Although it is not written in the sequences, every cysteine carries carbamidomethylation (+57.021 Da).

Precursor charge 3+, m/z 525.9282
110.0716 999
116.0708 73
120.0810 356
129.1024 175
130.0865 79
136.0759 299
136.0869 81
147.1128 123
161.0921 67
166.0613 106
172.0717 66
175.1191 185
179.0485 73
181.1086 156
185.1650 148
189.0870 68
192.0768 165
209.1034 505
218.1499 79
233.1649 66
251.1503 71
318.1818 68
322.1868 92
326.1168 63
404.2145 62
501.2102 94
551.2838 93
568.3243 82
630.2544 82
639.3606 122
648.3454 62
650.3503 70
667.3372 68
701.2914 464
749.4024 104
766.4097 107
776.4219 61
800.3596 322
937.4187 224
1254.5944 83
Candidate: AHIFGLHVAEYM[Dioxidation]R - probable, 90%
Modified residues: dioxidation on M12
Chemical formula: C71H106N20O19S
Theoretical neutral mass: 1574.7664 Da
Precursor error: -2.3 ppm
Cleavages seen: 8 of 12
Residues the ladder does not order: A1-H2, F4-L6, Y11-M12
Fragment annotation:
- 110.07: imm(H)
- 120.08: imm(F)
- 136.08: imm(Y)
- 175.12: y1
- 181.11: a2
- 209.10: b2
- 251.15: int. HI
- 318.18: int. IFG
- 322.19: b3
- 501.21: y3
- 630.25: y4
- 639.36: b6
- 701.29: y5
- 776.42: b7
- 800.36: y6
- 937.42: y7
- 1254.59: y10

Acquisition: The study covers Spodoptera frugiperda and Trichoplusia ni. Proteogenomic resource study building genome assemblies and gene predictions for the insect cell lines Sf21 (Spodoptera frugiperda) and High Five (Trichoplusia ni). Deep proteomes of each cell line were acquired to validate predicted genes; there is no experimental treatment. Sample details: strain: Sf21; material: cells; extract: tryptic peptides, high pH reversed-phase prefractionated; method: MaxQuant Andromeda peak list, HCD FTMS. The enzyme used for digestion was trypsin. Fragment m/z values are singly charged equivalents where a charge could be assigned, and as recorded otherwise.